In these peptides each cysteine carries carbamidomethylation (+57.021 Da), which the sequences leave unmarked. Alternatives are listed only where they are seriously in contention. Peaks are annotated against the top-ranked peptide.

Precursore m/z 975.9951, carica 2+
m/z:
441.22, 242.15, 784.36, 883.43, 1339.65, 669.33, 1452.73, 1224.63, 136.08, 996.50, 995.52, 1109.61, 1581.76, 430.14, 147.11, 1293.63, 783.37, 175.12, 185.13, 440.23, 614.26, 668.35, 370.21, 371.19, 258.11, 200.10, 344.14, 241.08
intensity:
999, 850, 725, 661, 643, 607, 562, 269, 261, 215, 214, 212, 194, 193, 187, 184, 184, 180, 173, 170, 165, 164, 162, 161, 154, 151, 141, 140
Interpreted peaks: y1 (175.12), b2 (242.15), int(QE) (258.11), int(LDD) (344.14), b3 (370.21), y3 (441.22), y5 (669.33), y6 (784.36), y7 (883.43), y8 (996.50), y9 (1109.61), y10 (1224.63), y11 (1339.65), y12 (1452.73), y13 (1581.76)
Candidate peptides:
#1 LQQELDDLLVDLDHQ(deam)R, probability 95%
Calculated monoisotopic mass: 1949.9694 Da; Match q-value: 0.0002; Taxon: Mus musculus

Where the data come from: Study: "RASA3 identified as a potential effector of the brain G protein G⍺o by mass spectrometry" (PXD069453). Organism: Mus musculus. Conditions of this sample: material: whole brain lysate immunoprecipitate; treatment: anti-Gαo IP, GTPγS; dose: 100 µM nucleotide; extract: gel plug in-gel tryptic digest. Digestion protease: trypsin. Instrument: Q Exactive Plus.